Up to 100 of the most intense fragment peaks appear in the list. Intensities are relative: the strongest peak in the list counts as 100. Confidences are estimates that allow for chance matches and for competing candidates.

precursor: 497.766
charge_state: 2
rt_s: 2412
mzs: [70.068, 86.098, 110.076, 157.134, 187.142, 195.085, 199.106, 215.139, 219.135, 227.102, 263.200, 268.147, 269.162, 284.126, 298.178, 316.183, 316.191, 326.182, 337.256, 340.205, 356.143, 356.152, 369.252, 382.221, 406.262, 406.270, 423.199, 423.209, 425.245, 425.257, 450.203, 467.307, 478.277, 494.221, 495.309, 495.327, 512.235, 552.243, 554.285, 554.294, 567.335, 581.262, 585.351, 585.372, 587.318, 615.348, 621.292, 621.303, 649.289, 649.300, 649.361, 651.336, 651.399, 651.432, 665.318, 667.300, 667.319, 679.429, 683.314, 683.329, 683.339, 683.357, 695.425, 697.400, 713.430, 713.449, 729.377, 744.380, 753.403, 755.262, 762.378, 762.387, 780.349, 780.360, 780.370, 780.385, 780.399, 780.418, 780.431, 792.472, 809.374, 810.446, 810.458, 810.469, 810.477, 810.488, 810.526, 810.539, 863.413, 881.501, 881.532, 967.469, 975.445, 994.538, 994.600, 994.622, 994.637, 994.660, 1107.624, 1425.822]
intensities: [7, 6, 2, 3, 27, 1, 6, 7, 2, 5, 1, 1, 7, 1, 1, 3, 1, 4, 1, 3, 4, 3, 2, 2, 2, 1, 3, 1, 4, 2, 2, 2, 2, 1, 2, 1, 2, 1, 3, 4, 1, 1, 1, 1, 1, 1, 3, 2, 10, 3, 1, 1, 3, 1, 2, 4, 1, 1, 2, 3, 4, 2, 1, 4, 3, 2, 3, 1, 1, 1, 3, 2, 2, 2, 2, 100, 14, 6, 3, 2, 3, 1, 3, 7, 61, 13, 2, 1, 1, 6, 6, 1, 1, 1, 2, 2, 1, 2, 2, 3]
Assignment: TLPEEVGHL
How sure: high, 98%
Mods: none
Chemical formula: C44H71N11O15
Matched intensity: 43%
From protein: HAUS augmin-like complex subunit 6 (HAUS6, Q7Z4H7)
Location: 779-787
Fragment ions: 269.16 -> y2, 326.18 -> y3, 425.25 -> y4, 554.29 -> y5, 683.34 -> y6, 780.39 -> y7, 215.14 -> b2, 863.41 -> b8, 665.32 -> y6-H2O, 762.38 -> y7-H2O, 651.34 -> b6-H2O, 423.21 -> b8-H2O 2+, 187.14 -> a2, 356.14 -> internal PEE, 423.20 -> internal EVGH, 512.24 -> internal PEEVG, 649.29 -> internal PEEVGH, 70.07 -> Imm-P, 86.10 -> Imm-L/I

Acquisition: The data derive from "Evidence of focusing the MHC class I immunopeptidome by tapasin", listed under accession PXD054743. Origin (species): Homo sapiens. Experimental condition: strain: LCL 721.220; material: B-lymphoblast cell line; genotype: HLA-B*44:05 with tapasin; extract: MHC class I immunoaffinity purified peptides, acid eluted; fraction: 6. Enzyme field: none; sample not digested. Tandem mass spectra were obtained on TripleTOF 5600.